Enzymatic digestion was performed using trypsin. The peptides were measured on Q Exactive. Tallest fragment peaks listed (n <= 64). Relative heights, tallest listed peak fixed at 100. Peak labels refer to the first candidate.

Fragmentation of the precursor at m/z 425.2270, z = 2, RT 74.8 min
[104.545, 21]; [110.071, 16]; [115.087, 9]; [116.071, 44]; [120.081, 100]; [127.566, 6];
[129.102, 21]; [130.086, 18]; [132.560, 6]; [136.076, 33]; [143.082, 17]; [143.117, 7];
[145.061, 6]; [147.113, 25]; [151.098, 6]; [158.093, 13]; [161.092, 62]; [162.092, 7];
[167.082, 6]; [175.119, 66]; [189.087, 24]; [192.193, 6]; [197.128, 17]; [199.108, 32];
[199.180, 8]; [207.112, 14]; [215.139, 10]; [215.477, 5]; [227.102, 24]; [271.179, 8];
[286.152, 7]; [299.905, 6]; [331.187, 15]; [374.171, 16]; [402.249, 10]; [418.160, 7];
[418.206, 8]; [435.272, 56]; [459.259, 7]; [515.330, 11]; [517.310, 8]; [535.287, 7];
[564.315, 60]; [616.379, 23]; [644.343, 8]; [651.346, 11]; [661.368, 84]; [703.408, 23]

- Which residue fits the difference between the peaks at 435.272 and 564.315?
  The observed gap, 129.043, agrees with the residue mass of glutamate (E), 129.043.

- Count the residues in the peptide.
  7 residues long.

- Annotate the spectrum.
    120.08 immonium F
  158.09 y1-17
  161.09 a2
  175.12 y1
  189.09 b2
  199.11 internal-PE-28
  227.10 internal-PE
  271.18 y2-17
  331.19 y5^2+
  374.17 internal-PEF
  435.27 y3
  564.32 y4
  644.34 y5-17
  661.37 y5

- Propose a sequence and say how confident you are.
  TSPEFIR
ID confidence: 95%
Further peaks fit a co-eluting peptide: FSTLVQR, charge 2, m/z 425.74; its peaks: y3 402.25, y4 515.33, y5 616.38, y6 703.41